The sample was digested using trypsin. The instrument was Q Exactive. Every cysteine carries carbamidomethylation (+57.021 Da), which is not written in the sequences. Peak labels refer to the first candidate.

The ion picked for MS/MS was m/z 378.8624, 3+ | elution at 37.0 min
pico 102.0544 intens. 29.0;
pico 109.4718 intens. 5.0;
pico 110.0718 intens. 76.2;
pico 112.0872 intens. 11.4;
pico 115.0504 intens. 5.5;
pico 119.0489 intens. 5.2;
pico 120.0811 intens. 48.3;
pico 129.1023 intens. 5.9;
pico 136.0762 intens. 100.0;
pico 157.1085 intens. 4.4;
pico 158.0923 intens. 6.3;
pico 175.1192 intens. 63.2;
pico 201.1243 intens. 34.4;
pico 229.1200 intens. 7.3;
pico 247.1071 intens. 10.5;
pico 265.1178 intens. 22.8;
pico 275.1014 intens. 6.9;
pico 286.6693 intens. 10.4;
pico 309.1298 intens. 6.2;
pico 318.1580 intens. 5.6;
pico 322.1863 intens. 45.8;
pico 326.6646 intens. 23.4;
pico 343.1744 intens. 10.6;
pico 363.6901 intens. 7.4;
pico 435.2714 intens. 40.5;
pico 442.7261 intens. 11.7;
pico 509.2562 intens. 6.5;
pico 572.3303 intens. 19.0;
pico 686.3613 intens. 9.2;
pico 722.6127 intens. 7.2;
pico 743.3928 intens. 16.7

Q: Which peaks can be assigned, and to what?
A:
y1+ +R: 175.1192
y2+ +F: 322.1863
y3+ +L: 435.2714
y4+ +H: 572.3303
y4++: 286.6693
y6+ +GN: 743.3928
b2+ +VE: 229.1200
y1-H2O+: 157.1085
y1-NH3+: 158.0923
y6-NH3++: 363.6901
y8-H2O++: 509.2562
a2+: 201.1243
int. GNH: 309.1298
immonium E: 102.0544
immonium H: 110.0718
immonium R-NH3: 112.0872
immonium F: 120.0811
immonium Y: 136.0762

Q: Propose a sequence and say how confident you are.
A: VEYGNHLFR [99%]

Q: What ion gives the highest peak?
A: The peak at m/z 136.0762 comes from immonium Y, that is, the immonium ion of tyrosine.

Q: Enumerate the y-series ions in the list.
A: y1, y2, y3, y4 and y6.

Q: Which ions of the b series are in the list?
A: b2.